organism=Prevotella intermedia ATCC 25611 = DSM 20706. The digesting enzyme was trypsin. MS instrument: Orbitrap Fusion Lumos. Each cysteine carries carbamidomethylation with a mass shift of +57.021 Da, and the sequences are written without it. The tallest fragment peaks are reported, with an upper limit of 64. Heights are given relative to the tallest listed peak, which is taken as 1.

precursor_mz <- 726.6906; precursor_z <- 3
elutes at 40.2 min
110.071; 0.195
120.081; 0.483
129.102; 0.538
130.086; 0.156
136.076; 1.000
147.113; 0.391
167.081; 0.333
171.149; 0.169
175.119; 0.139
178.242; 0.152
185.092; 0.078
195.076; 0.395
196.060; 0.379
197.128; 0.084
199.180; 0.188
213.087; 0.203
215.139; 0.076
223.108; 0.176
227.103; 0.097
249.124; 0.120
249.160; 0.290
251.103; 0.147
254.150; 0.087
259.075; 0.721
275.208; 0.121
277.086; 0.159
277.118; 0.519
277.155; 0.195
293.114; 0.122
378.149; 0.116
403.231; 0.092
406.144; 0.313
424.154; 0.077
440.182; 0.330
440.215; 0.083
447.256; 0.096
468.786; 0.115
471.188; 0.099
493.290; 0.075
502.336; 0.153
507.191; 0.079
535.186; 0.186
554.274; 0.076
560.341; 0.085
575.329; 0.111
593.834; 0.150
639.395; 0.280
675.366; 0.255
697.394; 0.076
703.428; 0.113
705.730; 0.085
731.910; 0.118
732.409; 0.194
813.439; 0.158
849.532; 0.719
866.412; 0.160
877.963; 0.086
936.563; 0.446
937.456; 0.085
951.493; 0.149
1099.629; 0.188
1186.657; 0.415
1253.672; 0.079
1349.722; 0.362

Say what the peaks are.
147.11 (y1 +K); 275.21 (y2 +K); 502.34 (y4 +NL); 639.40 (y5 +H); 849.53 (y7 +PL); 936.56 (y8 +S); 468.79 (y8^2+); 1099.63 (y9 +Y); 1186.66 (y10 +S); 593.83 (y10^2+); 1349.72 (y11 +Y); 675.37 (y11^2+); 731.91 (y12^2+ +L); 813.44 (y13^2+ +Y); 877.96 (y14^2+ +E); 951.49 (y15^2+ +F); 277.09 (b2 +EM[+15.9949]); 424.15 (b3 +F); 129.10 (y1-18); 130.09 (y1-17); 213.09 (b2-64); 259.08 (b2-18); 406.14 (b3-18); 535.19 (b4-18); 167.08 (SP-18 internal); 185.09 (SP internal); 223.11 (YS-28 internal); 249.12 (FE-28 internal); 249.16 (YL-28 internal); 251.10 (YS internal); 277.12 (FE internal); 277.16 (YL internal); 293.11 (EY internal); 440.18 (FEY internal); 440.22 (YLY internal); 493.29 (HNLK internal); 575.33 (PLHNL internal); 703.43 (PLHNLK internal); 110.07 (imm(H)); 120.08 (imm(F)); 136.08 (imm(Y)); 732.41 (y12^2+ isotope)

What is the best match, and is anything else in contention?
EM[+15.9949]FEYLYSYSPLHNLKK
Confidence in the match: very high